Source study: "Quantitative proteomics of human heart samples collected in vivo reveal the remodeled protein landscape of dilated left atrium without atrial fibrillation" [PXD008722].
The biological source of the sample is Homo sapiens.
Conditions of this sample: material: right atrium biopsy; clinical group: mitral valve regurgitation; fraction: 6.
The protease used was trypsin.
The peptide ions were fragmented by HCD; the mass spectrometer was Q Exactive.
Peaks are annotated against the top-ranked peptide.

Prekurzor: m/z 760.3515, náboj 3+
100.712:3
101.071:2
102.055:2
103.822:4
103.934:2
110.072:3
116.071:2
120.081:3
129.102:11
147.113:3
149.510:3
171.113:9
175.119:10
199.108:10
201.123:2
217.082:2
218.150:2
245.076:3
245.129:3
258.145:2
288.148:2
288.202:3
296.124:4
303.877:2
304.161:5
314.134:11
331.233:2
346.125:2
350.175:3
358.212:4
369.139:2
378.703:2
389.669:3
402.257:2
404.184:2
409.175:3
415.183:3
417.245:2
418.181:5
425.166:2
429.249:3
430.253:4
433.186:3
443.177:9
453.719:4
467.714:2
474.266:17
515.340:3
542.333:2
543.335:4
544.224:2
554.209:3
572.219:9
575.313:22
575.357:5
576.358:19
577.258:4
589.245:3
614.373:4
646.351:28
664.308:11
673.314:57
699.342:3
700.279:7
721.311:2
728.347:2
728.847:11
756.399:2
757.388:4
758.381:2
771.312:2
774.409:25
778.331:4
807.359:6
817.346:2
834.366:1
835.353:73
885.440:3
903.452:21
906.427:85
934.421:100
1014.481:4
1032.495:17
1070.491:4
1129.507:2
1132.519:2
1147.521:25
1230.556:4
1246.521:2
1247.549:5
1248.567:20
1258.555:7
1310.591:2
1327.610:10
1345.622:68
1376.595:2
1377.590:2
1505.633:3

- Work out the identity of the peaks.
  - 101.071: Imm-Q
- 102.055: Imm-E
- 171.113: internal GL
- 175.119: y1
- 199.108: internal PT
- 217.082: internal TD
- 245.076: internal DE
- 288.148: b2
- 296.124: internal PTD-H2O
- 304.161: y2
- 314.134: internal PTD
- 346.125: internal TDE
- 378.703: y7-H2O^2
- 389.669: b8^2
- 409.175: b9-H2O^2
- 417.245: y3
- 418.181: b9^2
- 443.177: internal PTDE
- 467.714: b10^2
- 474.266: y4
- 572.219: internal PTDEE
- 575.313: y5
- 577.258: b5
- 646.351: y6
- 664.308: y12-H2O^2
- 673.314: y12^2
- 700.279: internal PTDEEQ
- 721.311: b7
- 756.399: y7-H2O
- 757.388: y7-NH3
- 774.409: y7
- 778.331: b8
- 807.359: a9
- 817.346: b16^2
- 835.353: b9
- 885.440: y8-H2O
- 903.452: y8
- 906.427: a10
- 934.421: b10
- 1014.481: y9-H2O
- 1032.495: y9
- 1129.507: y10-H2O
- 1132.519: b12
- 1147.521: y10
- 1230.556: y11-H2O
- 1247.549: b13
- 1248.567: y11
- 1327.610: y12-H2O
- 1345.622: y12
- 1376.595: b14
- 1377.590: b14 M+1
- 1505.633: b15

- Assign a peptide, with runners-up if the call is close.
  MRSMASGGGVPTDEEQATGLER (99%)

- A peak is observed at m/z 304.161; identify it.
  At m/z 304.161 the ion is y2, which denotes the last 2 residues (ER), charge 1+.

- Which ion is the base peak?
  At m/z 934.421 the ion is b10, which denotes the first 10 residues (MRSMASGGGV), charge 1+.

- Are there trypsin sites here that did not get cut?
  1, after R2.

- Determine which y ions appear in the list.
  y1, y2, y3, y4, y5, y6, y7, y8, y9, y10, y11 and y12.